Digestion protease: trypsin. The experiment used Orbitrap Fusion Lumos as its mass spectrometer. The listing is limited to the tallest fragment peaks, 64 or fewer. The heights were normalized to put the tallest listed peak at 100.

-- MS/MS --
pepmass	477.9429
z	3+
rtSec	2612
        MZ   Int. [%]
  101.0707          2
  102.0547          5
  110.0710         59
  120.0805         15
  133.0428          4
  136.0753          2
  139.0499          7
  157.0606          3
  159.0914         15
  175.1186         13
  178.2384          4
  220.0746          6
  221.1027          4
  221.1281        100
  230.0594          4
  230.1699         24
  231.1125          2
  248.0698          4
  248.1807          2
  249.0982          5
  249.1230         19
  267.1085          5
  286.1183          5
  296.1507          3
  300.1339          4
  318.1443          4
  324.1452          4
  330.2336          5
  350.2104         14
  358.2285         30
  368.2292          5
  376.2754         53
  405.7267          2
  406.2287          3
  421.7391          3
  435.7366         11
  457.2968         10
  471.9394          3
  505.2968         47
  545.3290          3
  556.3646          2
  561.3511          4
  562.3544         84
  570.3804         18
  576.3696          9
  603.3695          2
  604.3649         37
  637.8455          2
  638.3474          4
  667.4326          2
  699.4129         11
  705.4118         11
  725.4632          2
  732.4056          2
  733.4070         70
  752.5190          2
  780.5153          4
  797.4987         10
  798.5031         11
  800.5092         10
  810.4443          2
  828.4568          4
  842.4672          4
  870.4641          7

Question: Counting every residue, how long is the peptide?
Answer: It contains 7 residues.

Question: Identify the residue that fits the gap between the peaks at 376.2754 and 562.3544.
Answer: Delta = 186.0790; match: tryptophan (W) (residue mass 186.0793).

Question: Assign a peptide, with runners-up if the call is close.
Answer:
  [+229.1629]-QFVEHWK[+229.1629], probability 99%

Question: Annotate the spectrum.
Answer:
101.0707	immonium Q
102.0547	immonium E
110.0710	immonium H
120.0805	immonium F
159.0914	immonium W
230.1699	tag ion
249.0982	EH-18 internal
267.1085	EH internal
296.1507	HW-28 internal
324.1452	HW internal
330.2336	a1
350.2104	y3^2+
358.2285	b1
376.2754	y1
405.7267	y4-18^2+
435.7366	b5^2+
471.9394	parent-18^3+
505.2968	b2
545.3290	y2-17
562.3544	y2
576.3696	a3
604.3649	b3
699.4129	y3
705.4118	a4
733.4070	b4
810.4443	y4-18
828.4568	y4
842.4672	a5
870.4641	b5

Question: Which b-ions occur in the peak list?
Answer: b1, b2, b3, b4 and b5.

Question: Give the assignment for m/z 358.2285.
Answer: The peak at m/z 358.2285 comes from b1, that is, the first residue (Q), charge 1+.

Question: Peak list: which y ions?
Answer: y1, y2, y3 and y4.

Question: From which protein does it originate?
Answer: Spectrin alpha, non-erythrocytic 1 (SPTAN1, A0ABI8AFI9), residues 1852 to 1858.